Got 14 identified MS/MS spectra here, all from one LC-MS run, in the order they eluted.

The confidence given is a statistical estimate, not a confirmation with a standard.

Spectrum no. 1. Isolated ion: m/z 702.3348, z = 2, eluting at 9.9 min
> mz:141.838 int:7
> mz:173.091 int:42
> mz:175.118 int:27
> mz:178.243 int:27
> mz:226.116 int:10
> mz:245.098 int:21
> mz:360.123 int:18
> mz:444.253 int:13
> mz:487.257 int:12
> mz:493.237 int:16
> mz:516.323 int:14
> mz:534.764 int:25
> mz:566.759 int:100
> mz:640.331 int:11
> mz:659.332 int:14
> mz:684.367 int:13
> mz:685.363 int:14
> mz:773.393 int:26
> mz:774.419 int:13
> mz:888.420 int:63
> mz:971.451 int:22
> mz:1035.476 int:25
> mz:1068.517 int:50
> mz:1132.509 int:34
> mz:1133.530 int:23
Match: TAVPM(+15.99)DAGSNPTAR - 0.90
Fragment assignments: 175.118 y1+ +R, 773.393 y8+, 888.420 y9+ +D, 1132.509 y11+ +PM(+15.99), 566.759 y11++, 173.091 b2+ +TA, 971.451 y10-CH4SO+, 1068.517 y11-CH4SO+, 245.098 int(PM(+15.99)), 360.123 int(PM(+15.99)D)

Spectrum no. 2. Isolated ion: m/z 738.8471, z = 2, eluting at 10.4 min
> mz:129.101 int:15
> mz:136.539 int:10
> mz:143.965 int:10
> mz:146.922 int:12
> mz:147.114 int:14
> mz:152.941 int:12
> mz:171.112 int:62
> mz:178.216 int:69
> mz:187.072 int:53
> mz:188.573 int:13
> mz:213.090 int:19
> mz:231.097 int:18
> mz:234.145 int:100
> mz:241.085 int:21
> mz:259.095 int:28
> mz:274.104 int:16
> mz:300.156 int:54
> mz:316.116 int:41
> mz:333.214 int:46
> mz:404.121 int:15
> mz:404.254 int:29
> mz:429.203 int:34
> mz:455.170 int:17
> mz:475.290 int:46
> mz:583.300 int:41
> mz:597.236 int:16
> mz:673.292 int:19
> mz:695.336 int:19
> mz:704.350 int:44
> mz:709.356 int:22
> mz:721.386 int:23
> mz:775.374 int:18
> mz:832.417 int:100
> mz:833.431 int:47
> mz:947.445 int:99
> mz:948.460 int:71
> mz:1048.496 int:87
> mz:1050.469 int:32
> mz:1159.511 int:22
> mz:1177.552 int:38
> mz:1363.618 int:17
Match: LGEETDGANDAAVSK - 0.99
Fragment assignments: 147.114 y1+ +K, 234.145 y2+ +S, 333.214 y3+ +V, 404.254 y4+ +A, 475.290 y5+ +A, 704.350 y7+ +ND, 832.417 y9+ +GA, 947.445 y10+ +D, 1048.496 y11+ +T, 1177.552 y12+ +E, 1363.618 y14+ +GE, 171.112 b2+ +LG, 300.156 b3+ +E, 429.203 b4+ +E, 1159.511 y12-H2O+, 673.292 y14-H2O++, 187.072 int(GE), 213.090 int(ET-H2O), 231.097 int(ET), 241.085 int(EE-H2O), 259.095 int(EE), 274.104 int(TDG), 316.116 int(GEE)

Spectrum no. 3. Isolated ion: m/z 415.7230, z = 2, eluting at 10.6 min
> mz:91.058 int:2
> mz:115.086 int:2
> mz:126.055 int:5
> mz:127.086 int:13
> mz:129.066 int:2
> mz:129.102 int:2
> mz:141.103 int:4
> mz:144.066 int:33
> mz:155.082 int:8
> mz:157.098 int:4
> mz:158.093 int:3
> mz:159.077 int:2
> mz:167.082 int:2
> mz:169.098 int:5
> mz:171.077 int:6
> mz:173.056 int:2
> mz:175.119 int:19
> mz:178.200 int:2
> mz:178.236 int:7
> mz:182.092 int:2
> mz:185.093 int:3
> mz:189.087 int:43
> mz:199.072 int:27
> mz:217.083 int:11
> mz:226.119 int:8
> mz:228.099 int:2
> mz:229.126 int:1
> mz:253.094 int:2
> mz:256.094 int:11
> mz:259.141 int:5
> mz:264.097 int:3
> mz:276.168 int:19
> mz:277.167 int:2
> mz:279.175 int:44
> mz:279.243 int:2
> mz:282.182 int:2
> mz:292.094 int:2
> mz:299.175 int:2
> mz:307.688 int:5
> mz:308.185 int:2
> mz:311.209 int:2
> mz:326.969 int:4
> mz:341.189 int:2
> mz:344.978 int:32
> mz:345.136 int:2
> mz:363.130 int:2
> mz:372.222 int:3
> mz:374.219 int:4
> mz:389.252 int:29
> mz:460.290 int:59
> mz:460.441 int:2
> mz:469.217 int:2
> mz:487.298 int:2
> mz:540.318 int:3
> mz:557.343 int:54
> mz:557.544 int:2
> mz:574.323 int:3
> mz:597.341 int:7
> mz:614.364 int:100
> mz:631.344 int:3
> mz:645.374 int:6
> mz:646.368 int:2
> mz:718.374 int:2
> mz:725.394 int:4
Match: DTGPALTR - 0.99
Fragment assignments: 175.119 y1+ +R, 276.168 y2+ +T, 389.252 y3+ +L, 460.290 y4+ +A, 557.343 y5+ +P, 279.175 y5++, 614.364 y6+ +G, 307.688 y6++, 217.083 b2+ +DT, 158.093 y1-NH3+, 259.141 y2-NH3+, 372.222 y3-NH3+, 540.318 y5-NH3+, 597.341 y6-NH3+, 299.175 y6-NH3++, 199.072 b2-H2O+, 256.094 b3-H2O+, 189.087 a2+, 127.086 int(GP-CO), 141.103 int(PA-CO), 155.082 int(GP), 159.077 int(TG), 169.098 int(PA), 226.119 int(GPA), 282.182 int(PAL)

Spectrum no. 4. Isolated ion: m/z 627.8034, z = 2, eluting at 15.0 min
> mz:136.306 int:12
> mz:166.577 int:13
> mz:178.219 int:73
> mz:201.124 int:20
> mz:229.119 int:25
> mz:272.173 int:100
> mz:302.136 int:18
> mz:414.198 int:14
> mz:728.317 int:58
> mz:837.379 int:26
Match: VEANIPEDDPR - 0.90
Fragment assignments: 272.173 y2+ +PR, 728.317 y6+, 229.119 b2+ +VE, 414.198 b4+ +AN, 201.124 a2+

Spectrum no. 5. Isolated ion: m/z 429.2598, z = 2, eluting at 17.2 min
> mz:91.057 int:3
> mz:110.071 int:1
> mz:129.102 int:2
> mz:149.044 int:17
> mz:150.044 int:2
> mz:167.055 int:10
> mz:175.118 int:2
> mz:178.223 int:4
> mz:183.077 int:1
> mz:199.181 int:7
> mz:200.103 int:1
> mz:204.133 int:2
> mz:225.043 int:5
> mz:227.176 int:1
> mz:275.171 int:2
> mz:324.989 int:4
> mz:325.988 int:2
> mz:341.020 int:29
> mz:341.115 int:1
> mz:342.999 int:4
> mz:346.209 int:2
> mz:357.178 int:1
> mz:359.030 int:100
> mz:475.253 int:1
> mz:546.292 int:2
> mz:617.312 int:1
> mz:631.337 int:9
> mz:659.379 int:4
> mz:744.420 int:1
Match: LIGVEAAGK - 0.90
Fragment assignments: 204.133 y2+ +GK, 275.171 y3+ +A, 346.209 y4+ +A, 475.253 y5+ +E, 631.337 y7+ +GV, 744.420 y8+ +I, 227.176 b2+ +LI, 129.102 y1-H2O+, 199.181 a2+

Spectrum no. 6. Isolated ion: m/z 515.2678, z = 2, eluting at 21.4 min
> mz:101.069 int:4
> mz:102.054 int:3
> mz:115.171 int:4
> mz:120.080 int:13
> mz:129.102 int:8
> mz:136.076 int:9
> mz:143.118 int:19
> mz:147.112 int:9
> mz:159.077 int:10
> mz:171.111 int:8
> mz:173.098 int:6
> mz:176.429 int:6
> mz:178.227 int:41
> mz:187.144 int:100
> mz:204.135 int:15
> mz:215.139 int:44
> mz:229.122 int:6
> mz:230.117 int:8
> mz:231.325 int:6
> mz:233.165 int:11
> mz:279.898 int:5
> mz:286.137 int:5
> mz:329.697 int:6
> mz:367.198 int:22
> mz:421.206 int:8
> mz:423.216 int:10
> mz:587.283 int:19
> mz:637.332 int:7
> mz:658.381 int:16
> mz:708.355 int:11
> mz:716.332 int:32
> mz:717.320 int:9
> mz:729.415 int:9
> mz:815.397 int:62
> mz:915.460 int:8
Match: TLVEGYYGK - 0.99
Fragment assignments: 147.112 y1+ +K, 204.135 y2+ +G, 367.198 y3+ +Y, 587.283 y5+ +GY, 716.332 y6+ +E, 815.397 y7+ +V, 215.139 b2+ +TL, 129.102 y1-H2O+, 187.144 a2+, 102.054 imm E, 136.076 imm Y

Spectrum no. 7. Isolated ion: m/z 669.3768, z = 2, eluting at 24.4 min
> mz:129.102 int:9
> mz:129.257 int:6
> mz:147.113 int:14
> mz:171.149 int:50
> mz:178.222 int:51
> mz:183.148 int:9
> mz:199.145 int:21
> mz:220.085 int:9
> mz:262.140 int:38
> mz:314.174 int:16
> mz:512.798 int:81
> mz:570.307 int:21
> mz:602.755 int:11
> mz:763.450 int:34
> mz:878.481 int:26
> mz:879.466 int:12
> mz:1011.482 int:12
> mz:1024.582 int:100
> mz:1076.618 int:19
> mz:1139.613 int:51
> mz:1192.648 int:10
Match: VVDPLARPIDDK - 0.90
Fragment assignments: 147.113 y1+ +K, 262.140 y2+ +D, 1024.582 y9+, 512.798 y9++, 1139.613 y10+ +D, 570.307 y10++, 199.145 b2+ +VV, 314.174 b3+ +D, 1076.618 b10+, 129.102 y1-H2O+, 171.149 a2+

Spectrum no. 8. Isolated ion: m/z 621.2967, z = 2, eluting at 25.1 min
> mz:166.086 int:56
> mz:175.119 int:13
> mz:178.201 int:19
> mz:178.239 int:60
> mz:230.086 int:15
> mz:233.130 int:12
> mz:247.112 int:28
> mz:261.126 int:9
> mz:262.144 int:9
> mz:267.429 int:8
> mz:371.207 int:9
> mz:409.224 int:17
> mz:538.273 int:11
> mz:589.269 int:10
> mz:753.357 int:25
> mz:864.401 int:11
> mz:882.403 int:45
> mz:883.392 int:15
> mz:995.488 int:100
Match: VM(+15.99)LENTFESR - 0.90
Fragment assignments: 175.119 y1+ +R, 538.273 y4+ +FES, 753.357 y6+ +NT, 882.403 y7+ +E, 995.488 y8+ +L, 247.112 b2+ +VM(+15.99), 864.401 y7-H2O+, 261.126 int(M(+15.99)L)

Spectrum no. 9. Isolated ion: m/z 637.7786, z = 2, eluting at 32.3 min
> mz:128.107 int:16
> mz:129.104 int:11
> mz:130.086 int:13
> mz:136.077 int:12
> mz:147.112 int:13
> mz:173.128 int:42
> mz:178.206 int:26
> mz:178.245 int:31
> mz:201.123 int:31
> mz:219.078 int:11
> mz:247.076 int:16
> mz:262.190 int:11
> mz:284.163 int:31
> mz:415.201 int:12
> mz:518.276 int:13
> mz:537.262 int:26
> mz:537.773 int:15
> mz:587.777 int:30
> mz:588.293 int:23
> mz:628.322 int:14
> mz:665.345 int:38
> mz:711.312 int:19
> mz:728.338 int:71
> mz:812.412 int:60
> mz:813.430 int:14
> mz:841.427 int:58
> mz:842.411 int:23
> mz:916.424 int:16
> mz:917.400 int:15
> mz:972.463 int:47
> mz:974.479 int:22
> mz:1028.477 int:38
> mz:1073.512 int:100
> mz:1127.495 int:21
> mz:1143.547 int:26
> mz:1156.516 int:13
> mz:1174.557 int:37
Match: MDSEFFNTAGR - 0.90
Fragment assignments: 518.276 y5+, 665.345 y6+ +F, 812.412 y7+ +F, 1028.477 y9+ +SE, 247.076 b2+ +MD, 219.078 a2+

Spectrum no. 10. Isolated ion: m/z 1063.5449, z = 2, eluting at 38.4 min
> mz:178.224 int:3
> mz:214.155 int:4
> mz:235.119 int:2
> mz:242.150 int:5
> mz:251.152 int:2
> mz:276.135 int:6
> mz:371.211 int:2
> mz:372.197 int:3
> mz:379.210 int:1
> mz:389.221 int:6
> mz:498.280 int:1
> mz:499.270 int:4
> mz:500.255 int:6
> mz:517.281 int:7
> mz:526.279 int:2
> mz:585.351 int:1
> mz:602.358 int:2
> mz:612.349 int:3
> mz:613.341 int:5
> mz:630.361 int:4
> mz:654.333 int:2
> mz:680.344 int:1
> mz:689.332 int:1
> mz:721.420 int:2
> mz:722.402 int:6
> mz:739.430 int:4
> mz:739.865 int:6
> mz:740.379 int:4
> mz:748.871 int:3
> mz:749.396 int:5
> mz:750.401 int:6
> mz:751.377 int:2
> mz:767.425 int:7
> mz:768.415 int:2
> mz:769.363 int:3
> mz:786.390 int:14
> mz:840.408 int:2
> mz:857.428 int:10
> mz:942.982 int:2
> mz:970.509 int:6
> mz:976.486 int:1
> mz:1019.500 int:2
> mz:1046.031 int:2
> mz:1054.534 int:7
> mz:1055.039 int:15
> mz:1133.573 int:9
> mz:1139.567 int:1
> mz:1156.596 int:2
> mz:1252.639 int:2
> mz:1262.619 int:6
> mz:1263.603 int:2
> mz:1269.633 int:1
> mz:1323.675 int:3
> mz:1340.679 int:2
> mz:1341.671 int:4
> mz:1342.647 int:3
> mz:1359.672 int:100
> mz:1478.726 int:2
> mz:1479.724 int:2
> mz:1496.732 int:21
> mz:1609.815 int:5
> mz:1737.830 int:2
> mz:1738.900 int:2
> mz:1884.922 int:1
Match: QIFQLHPEYIAPGGNAAGSR - 0.99
Fragment assignments: 689.332 y8+, 786.390 y9+ +P, 857.428 y10+ +A, 970.509 y11+ +I, 1133.573 y12+ +Y, 1262.619 y13+ +E, 1359.672 y14+ +P, 680.344 y14++, 1496.732 y15+ +H, 748.871 y15++, 1609.815 y16+ +L, 1884.922 y18+ +FQ, 942.982 y18++, 242.150 b2+ +QI, 389.221 b3+ +F, 517.281 b4+ +Q, 630.361 b5+ +L, 767.425 b6+ +H, 1156.596 b9+ +PEY, 976.486 b19++, 769.363 y9-NH3+, 840.408 y10-NH3+, 1341.671 y14-H2O+, 1342.647 y14-NH3+, 1478.726 y15-H2O+, 1479.724 y15-NH3+, 739.865 y15-H2O++, 371.211 b3-H2O+, 372.197 b3-NH3+, 499.270 b4-H2O+, 500.255 b4-NH3+, 612.349 b5-H2O+, 613.341 b5-NH3+, 750.401 b6-NH3+, 1139.567 b9-NH3+, 1252.639 b10-NH3+, 1323.675 b11-NH3+, 214.155 a2+, 739.430 a6+, 1054.534 precursor-H2O++, 1055.039 precursor-NH3++, 235.119 int(HP), 251.152 int(LH), 276.135 int(FQ), 379.210 int(QLH), 526.279 int(FQLH)

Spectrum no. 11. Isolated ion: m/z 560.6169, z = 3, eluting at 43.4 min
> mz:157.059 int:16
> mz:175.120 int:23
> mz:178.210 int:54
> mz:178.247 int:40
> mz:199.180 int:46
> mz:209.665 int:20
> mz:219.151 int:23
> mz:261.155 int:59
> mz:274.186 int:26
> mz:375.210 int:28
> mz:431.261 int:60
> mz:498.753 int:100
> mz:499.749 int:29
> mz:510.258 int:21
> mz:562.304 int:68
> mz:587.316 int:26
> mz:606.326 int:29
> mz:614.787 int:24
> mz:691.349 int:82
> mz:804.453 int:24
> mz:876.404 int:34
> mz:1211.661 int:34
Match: VFQVTDGEIEMAVNK - 0.90
Fragment assignments: 261.155 y2+ +NK, 431.261 y4+ +AV, 562.304 y5+ +M, 691.349 y6+ +E, 375.210 b3+ +VFQ, 876.404 b8+, 219.151 a2+

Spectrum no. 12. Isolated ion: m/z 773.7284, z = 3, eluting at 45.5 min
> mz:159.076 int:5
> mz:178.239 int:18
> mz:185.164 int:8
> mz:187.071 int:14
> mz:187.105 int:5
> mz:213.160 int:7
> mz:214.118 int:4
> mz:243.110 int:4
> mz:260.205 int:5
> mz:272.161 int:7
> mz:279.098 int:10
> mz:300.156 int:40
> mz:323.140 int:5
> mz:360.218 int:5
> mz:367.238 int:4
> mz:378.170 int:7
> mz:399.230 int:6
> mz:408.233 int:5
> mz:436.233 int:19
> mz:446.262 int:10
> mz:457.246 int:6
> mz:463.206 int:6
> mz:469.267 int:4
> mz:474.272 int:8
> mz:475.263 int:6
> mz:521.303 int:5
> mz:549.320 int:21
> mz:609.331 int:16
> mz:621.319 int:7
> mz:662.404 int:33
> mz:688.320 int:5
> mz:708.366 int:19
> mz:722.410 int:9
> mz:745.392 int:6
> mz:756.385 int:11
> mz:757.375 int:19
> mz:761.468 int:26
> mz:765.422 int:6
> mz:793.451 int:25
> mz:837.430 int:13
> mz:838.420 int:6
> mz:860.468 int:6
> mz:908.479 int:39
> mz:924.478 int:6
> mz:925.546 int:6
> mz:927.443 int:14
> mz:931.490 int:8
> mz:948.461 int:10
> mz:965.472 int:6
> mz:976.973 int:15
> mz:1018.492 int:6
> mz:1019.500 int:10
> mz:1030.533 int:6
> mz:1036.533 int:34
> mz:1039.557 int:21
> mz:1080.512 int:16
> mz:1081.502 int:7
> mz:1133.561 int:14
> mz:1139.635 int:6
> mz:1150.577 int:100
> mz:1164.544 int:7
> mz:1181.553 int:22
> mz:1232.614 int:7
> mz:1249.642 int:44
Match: GAHGIIIVYDVTDQESFNNVK - 0.99
Fragment assignments: 360.218 y3+ +NVK, 474.272 y4+ +N, 708.366 y6+ +SF, 965.472 y8+ +QE, 1080.512 y9+ +D, 1181.553 y10+ +T, 323.140 b4+, 436.233 b5+ +I, 549.320 b6+ +I, 662.404 b7+ +I, 761.468 b8+ +V, 1039.557 b10+ +YD, 457.246 y4-NH3+, 948.461 y8-NH3+, 378.170 int(VYD)

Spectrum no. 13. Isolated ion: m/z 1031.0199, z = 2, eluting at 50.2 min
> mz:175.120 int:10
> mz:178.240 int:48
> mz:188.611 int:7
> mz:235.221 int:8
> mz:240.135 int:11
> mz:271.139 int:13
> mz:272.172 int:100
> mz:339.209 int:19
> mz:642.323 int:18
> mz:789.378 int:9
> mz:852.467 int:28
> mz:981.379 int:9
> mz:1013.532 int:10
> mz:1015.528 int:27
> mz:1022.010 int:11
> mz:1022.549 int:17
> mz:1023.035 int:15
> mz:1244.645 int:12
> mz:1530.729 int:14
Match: GVNFIDTAEVYPIPASDPR - 0.90
Fragment assignments: 175.120 y1+ +R, 272.172 y2+ +P, 642.323 y6+, 852.467 y8+ +PI, 1015.528 y9+ +Y, 1530.729 y14+, 271.139 b3+ +GVN, 1022.010 precursor-H2O++

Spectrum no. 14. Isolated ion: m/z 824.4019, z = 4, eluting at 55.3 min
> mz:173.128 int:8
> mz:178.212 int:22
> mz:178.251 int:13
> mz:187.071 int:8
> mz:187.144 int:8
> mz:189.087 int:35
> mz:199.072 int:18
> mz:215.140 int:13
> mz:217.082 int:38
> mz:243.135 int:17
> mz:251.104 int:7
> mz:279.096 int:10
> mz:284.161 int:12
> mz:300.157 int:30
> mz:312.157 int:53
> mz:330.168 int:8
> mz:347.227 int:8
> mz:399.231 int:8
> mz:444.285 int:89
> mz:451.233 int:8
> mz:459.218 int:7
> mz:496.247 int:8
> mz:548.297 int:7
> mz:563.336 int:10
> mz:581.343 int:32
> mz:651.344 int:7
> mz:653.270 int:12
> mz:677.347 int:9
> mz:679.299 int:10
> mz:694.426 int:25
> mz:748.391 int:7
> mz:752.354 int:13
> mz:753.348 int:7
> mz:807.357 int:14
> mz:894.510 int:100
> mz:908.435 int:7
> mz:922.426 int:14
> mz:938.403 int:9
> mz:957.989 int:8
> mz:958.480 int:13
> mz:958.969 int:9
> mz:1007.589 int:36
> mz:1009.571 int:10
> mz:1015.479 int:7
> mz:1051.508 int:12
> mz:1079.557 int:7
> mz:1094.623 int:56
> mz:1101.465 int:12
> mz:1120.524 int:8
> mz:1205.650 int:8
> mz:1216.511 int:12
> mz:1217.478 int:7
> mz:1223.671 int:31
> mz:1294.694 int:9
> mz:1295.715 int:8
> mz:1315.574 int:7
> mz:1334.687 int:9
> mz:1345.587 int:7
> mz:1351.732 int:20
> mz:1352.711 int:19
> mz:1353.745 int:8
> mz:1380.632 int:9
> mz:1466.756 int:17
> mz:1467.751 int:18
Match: DTIEGLVDYMKDPTSYDGAESIAELHPSIK - 0.99
Fragment assignments: 347.227 y3+ +SIK, 444.285 y4+ +P, 581.343 y5+ +H, 694.426 y6+ +L, 894.510 y8+ +AE, 1007.589 y9+ +I, 1094.623 y10+ +S, 1223.671 y11+ +E, 1294.694 y12+ +A, 1351.732 y13+ +G, 1466.756 y14+ +D, 957.989 y18++, 1015.479 y19++ +D, 1079.557 y20++ +K, 217.082 b2+ +DT, 330.168 b3+ +I, 1380.632 b12+, 563.336 y5-H2O+, 1205.650 y11-H2O+, 1334.687 y13-NH3+, 199.072 b2-H2O+, 312.157 b3-H2O+, 189.087 a2+, 187.071 int(EG), 187.144 int(TI-CO), 215.140 int(TI), 243.135 int(IE), 251.104 int(SY), 279.096 int(DY), 300.157 int(IEG), 451.233 int(AELH), 1467.751 y14+ isotope

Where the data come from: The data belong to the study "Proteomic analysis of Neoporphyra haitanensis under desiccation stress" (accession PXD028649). The sample analysed here came from Pyropia haitanensis. Experimental condition: material: thalli; treatment: hydrated (control). Protein digestion was performed with trypsin. Instrument: Orbitrap Fusion Lumos (fragmentation by HCD).